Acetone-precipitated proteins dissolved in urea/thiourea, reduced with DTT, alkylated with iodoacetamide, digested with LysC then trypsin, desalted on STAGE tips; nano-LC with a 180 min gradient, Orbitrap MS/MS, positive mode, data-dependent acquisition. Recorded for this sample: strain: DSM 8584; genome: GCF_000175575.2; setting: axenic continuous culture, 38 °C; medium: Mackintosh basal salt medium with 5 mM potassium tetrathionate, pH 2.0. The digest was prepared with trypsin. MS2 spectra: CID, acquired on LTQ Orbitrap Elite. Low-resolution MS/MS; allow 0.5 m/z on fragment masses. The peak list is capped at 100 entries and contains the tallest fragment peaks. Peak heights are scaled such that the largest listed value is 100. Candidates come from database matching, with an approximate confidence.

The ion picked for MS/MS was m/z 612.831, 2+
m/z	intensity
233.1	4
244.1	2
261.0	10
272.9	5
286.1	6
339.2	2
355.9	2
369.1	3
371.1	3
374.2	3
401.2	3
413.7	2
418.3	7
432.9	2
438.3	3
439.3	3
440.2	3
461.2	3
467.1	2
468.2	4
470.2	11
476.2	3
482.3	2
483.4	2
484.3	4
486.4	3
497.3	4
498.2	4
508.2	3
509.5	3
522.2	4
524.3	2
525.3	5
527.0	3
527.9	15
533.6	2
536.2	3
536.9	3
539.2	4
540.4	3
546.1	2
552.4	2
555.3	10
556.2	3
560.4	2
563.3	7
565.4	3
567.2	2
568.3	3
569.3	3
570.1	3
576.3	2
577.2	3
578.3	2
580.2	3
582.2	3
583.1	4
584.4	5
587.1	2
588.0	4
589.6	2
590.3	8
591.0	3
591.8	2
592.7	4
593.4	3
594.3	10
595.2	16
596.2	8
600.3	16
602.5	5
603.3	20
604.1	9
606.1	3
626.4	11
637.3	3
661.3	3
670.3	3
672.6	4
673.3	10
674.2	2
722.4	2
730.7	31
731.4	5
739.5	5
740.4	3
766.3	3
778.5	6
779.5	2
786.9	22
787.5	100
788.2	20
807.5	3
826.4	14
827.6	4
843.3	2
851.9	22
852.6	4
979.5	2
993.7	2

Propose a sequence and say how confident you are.
VADISLAHWGR [0.99]

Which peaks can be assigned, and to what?
b3 = 286.1, y3 = 418.3, b5-H2O = 468.2, y8 2+ = 470.2, b5 = 486.4, y9 2+ = 527.9, y4 = 555.3, y4 13C = 556.2, y5 = 626.4, b7 = 670.3, y6 = 739.5, y6 13C = 740.4, b8 = 807.5, y7 = 826.4, y7 13C = 827.6

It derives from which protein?
Adenosylhomocysteinase (ahcY, A0A1E7YY91), residues 13 to 23.

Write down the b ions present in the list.
b3, b5, b7 and b8.